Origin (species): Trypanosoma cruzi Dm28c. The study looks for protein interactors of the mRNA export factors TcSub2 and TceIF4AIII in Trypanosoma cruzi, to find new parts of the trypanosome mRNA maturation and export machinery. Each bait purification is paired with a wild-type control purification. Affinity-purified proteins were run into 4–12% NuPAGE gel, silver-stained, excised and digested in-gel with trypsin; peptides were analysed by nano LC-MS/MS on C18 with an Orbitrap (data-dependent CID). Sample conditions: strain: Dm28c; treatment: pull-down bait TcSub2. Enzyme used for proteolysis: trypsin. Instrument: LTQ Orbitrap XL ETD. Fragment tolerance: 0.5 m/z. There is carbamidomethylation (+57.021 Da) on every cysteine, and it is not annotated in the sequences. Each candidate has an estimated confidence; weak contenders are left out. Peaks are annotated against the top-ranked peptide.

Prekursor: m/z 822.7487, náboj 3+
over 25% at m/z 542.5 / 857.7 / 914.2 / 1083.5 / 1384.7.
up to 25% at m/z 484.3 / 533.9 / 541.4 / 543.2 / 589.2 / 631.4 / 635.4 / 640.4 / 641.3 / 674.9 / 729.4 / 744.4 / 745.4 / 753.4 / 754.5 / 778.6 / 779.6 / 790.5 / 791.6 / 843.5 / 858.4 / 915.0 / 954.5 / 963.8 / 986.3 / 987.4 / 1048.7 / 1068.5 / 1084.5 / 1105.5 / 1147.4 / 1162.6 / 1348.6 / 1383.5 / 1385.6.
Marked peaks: b5 at 541.4, y9 2+ at 542.5, y4 at 589.2, y11 2+ at 635.4, b6 at 640.4, b6 iso1 at 641.3, b7 at 753.4, b7 iso1 at 754.5, y15 2+ at 857.7, y16 2+ at 914.2, y17-H2O 2+ at 954.5, y17 2+ at 963.8, y8 at 986.3, y19 2+ at 1048.7, b10 at 1068.5, y9 at 1083.5, y9 iso1 at 1084.5, b13 at 1383.5
Leading candidate: ELQGIVLPFAEGEPPNGEEVWR
Match confidence: fairly high
Chemical formula: C112H168N28O35; Calculated mass: 2465.2227 Da; Mass error: +0.6 ppm; Bonds covered: 9 of 21; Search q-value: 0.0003; Protein match: RRM domain-containing protein (C4B63_8g490, A0A2V2VV96); Position in protein: 112-133; Order not shown by the fragments: E1-Q3, G4-I5, P8-A10, G12-E13, P15-E18, E19-R22